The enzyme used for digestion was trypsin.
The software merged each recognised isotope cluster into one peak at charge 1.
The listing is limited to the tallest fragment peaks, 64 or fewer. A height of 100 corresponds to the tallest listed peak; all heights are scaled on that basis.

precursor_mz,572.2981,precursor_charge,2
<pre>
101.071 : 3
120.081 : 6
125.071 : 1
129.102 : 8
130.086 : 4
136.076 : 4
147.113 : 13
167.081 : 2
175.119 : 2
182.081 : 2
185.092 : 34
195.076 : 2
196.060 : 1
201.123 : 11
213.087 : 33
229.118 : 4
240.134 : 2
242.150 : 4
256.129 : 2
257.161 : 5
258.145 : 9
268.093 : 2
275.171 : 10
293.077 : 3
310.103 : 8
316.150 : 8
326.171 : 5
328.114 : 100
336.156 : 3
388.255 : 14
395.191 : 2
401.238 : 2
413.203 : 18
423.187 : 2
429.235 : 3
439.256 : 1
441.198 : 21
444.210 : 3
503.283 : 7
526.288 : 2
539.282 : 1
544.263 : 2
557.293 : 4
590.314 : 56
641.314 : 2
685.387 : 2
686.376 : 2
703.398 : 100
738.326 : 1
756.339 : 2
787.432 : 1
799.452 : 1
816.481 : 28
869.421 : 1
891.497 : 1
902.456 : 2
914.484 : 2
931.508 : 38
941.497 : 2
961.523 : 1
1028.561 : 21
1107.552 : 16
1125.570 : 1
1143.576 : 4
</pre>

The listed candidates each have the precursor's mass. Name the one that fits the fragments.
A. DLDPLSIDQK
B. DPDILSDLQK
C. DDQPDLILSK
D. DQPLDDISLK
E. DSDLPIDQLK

Answer: B

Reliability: 99%
Peak assignments:
* 147.113 = y1
* 275.171 = y2
* 388.255 = y3
* 503.283 = y4
* 590.314 = y5
* 703.398 = y6
* 816.481 = y7
* 931.508 = y8
* 1028.561 = y9
* 213.087 = b2
* 328.114 = b3
* 441.198 = b4
* 641.314 = b6
* 756.339 = b7
* 869.421 = b8
* 129.102 = y1-H2O
* 130.086 = y1-NH3
* 257.161 = y2-H2O
* 258.145 = y2-NH3
* 685.387 = y6-H2O
* 686.376 = y6-NH3
* 799.452 = y7-NH3
* 914.484 = y8-NH3
* 195.076 = b2-H2O
* 310.103 = b3-H2O
* 423.187 = b4-H2O
* 738.326 = b7-H2O
* 185.092 = a2
* 413.203 = a4
* 201.123 = internal LS
* 229.118 = internal DI
* 242.150 = internal LQ
* 316.150 = internal LSD
* 326.171 = internal PDI
* 429.235 = internal DILS
* 439.256 = internal PDIL
* 444.210 = internal SDLQ
* 526.288 = internal PDILS
* 101.071 = imm Q